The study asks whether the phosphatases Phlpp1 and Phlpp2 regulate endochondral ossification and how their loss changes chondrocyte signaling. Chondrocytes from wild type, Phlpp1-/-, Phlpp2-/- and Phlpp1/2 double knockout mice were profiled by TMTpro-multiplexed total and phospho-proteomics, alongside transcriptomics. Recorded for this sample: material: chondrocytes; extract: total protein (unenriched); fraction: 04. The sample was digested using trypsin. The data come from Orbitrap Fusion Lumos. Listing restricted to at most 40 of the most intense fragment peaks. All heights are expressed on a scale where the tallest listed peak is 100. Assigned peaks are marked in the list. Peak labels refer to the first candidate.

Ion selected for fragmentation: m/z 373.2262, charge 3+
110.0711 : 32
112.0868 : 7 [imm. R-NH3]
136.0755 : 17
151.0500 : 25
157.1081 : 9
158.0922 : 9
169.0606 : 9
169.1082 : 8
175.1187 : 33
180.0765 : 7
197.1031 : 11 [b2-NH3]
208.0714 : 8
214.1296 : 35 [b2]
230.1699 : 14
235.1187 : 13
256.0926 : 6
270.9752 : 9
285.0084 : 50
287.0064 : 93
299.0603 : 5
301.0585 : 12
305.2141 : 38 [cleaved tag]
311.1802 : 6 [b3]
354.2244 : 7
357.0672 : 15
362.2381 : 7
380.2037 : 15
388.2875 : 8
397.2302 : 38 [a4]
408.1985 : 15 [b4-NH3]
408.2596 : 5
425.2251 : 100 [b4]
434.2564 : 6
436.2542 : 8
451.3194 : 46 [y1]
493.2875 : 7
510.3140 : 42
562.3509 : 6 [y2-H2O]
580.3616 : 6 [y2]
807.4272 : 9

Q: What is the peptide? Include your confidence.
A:
1. RGPNIEK[TMTpro] [99%]